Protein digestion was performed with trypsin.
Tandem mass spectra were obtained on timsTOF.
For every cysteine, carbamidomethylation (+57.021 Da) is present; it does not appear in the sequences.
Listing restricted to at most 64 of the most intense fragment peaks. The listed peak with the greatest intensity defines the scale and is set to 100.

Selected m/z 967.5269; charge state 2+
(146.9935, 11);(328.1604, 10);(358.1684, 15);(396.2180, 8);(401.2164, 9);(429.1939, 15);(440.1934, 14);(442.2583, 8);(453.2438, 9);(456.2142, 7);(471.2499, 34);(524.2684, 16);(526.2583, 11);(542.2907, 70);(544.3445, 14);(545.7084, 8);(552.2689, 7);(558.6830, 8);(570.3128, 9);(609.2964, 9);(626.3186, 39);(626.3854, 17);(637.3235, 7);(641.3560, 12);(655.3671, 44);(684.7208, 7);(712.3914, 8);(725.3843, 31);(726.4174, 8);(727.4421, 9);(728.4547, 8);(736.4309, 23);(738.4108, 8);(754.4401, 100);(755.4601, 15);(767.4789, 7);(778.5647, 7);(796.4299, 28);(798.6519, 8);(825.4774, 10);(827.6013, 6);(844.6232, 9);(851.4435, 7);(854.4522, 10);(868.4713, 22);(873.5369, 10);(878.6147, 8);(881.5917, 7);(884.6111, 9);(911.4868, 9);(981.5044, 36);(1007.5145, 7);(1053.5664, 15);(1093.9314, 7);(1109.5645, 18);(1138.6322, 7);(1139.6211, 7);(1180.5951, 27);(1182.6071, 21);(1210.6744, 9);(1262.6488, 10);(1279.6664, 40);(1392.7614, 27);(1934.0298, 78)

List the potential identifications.
ITQQAIVAQNAAVQAVTAH
Probability correct: 99%
Could also be: none in contention

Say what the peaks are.
  754.4401 b7
  1934.0298 p
  542.2907 b5
  655.3671 b6
  1279.6664 y13
  626.3186 y6
  981.5044 y10
  471.2499 b4
  725.3843 y7
  796.4299 y8
  1392.7614 y14
  1180.5951 y12
  736.4309 b7-18
  1109.5645 y11
  358.1684 internal-TQQ
  825.4774 b8
  1262.6488 y13-17
  328.1604 y3
  453.2438 b4-18
  609.2964 y6-17
  1138.6322 b11
  851.4435 y17-18^2